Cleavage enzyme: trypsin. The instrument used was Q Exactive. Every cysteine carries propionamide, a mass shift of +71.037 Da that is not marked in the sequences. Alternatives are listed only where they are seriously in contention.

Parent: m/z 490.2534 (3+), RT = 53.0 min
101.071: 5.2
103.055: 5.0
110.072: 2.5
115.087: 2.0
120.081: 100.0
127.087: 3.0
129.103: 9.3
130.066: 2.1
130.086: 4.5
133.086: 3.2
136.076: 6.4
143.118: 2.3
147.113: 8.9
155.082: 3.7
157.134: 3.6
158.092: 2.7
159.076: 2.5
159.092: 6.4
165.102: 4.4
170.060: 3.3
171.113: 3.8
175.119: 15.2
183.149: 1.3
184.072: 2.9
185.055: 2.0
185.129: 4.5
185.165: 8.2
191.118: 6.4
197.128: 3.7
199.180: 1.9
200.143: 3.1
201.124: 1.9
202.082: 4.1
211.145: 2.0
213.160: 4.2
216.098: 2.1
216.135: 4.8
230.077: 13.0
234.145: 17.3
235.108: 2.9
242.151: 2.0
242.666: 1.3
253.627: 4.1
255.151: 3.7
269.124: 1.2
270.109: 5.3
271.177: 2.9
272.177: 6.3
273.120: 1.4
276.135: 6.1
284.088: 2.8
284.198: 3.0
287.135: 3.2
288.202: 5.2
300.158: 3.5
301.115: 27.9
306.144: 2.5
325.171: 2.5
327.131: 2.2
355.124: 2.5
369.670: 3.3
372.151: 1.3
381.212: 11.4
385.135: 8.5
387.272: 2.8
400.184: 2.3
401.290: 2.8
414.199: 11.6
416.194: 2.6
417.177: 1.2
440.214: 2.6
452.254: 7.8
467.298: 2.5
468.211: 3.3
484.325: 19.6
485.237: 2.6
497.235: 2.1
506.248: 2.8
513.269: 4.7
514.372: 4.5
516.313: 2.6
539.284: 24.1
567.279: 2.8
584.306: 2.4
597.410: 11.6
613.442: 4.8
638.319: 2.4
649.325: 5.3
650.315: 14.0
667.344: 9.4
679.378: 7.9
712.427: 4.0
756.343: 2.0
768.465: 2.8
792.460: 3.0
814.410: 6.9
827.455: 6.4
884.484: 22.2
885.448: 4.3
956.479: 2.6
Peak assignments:
147.113 → y(1)
234.145 → y(2)
381.212 → y(3)
452.254 → y(4)
539.284 → y(5)
667.344 → y(6)
814.410 → y(7)
885.448 → y(8)
956.479 → y(9)
230.077 → b(2)
301.115 → b(3)
414.199 → b(4)
513.269 → b(5)
584.306 → b(6)
129.103 → y(1)-18
130.086 → y(1)-17
216.135 → y(2)-18
649.325 → y(6)-18
650.315 → y(6)-17
325.171 → y(6)-18^2+
284.088 → b(3)-17
567.279 → b(6)-17
638.319 → b(7)-17
202.082 → a(2)
273.120 → a(3)
143.118 → int(VA-28)
157.134 → int(AL-28)
159.076 → int(SA)
171.113 → int(VA)
185.129 → int(AL)
185.165 → int(LV-28)
213.160 → int(LV)
216.098 → int(QS)
235.108 → int(FS)
242.151 → int(VAA)
269.124 → int(QSA-18)
276.135 → int(FQ)
284.198 → int(ALV)
287.135 → int(QSA)
300.158 → int(DAL)
306.144 → int(SAF)
101.071 → imm Q
120.081 → imm F
Candidate: NDALVAAFQSAFSK (firm, 99%)
Modified residues: none; Monoisotopic mass: 1467.7358 Da; Precursor error: +1.8 ppm; Cleavages seen: 12 of 13